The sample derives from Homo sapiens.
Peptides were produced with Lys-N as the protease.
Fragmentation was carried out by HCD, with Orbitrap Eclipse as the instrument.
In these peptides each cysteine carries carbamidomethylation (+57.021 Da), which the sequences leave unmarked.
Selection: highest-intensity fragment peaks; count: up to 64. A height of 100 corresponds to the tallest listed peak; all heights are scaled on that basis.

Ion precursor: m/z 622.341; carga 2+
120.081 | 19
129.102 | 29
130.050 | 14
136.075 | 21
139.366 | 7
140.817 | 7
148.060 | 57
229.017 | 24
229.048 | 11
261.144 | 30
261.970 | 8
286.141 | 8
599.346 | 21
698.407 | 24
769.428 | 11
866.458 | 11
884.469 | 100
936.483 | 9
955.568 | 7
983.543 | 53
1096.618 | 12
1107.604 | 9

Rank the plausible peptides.
* KDLLEVADVLE	confident, 99%

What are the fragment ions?
130.050,y1-18
148.060,y1
261.144,y2
286.141,VAD internal
599.346,b5
698.407,b6
866.458,b8-18
884.469,b8
983.543,b9
1096.618,b10

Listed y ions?
y1 and y2.

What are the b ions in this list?
b5, b6, b8, b9 and b10.

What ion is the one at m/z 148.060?
That peak, m/z 148.060, is y1: the last residue (E), charge 1+.